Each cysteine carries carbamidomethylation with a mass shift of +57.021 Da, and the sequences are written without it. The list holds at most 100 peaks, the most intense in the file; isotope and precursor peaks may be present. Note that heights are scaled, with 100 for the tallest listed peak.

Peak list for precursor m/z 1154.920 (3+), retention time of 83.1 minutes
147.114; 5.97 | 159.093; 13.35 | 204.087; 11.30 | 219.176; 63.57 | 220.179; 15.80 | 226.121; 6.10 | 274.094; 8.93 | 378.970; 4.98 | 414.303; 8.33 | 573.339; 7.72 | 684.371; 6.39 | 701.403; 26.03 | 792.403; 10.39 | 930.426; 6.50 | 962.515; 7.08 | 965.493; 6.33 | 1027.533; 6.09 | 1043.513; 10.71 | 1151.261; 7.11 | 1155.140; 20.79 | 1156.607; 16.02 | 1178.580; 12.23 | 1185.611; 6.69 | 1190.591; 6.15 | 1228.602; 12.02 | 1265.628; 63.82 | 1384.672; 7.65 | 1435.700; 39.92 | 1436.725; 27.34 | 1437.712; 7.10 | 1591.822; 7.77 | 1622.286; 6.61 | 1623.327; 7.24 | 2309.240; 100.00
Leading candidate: QLQFALPDSLTTWEIQGVGISN[+0.9840]TGICVADTVK
Certainty: fairly confident
Molecular formula: C153H244N38O51S; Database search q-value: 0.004; Protein's organism: Homo sapiens; Measured neutral mass: 3461.738 Da
Peak identities: 1265.628 is y12 | 1435.700 is y14 | 701.403 is b6 | 159.093 is W immonium | 1178.580 is y11 | 792.403 is y7 | 1591.822 is y16 | 962.515 is y9 | 684.371 is b6-NH3 | 147.114 is y1

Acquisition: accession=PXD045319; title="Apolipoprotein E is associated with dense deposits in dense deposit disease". The analysed material came from Homo sapiens. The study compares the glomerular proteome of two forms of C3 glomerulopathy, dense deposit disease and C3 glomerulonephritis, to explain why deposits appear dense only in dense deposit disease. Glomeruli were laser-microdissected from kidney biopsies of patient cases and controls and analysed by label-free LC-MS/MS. The sample: material: laser-microdissected glomeruli (FFPE kidney biopsy); clinical group: dense deposit disease. Enzyme used for proteolysis: trypsin.